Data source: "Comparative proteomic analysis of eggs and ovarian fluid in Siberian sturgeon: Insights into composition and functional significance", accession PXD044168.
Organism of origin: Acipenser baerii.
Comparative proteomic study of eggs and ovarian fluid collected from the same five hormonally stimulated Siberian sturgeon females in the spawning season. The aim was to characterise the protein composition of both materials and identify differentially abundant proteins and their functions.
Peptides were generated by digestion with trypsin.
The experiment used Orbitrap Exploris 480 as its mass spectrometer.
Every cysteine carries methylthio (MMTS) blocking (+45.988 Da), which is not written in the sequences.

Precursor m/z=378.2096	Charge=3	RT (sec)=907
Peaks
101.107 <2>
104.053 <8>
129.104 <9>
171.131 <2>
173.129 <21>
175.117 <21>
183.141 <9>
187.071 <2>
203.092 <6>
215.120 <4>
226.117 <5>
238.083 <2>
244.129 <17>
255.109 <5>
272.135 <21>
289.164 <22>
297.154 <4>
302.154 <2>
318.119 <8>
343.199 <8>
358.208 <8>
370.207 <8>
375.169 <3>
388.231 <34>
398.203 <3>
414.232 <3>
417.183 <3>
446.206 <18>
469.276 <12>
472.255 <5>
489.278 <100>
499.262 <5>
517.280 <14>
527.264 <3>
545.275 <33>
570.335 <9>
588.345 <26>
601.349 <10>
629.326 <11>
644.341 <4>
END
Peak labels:
- 175.117: y1
- 289.164: y2
- 388.231: y3
- 489.278: y4
- 588.345: y5
- 244.129: b2
- 446.206: b4
- 545.275: b5
- 644.341: b6
- 272.135: y2-NH3
- 472.255: y4-NH3
- 570.335: y5-H2O
- 226.117: b2-H2O
- 297.154: b3-H2O
- 527.264: b5-H2O
- 101.107: a1
- 517.280: a5
- 187.071: internal DA
- 302.154: internal AMV
- 414.232: internal VTVN
- 417.183: internal DAMV
- 104.053: Imm-M
Peptide: KDAMVVTVNR
Est. probability: 0.99
Modified residues: none
Formula: C47H85N15O15S
Cleavages seen: 7 of 9
Precursor neutral mass: 1131.607 Da
Stretches of unproven order: K1-D2, A3-M4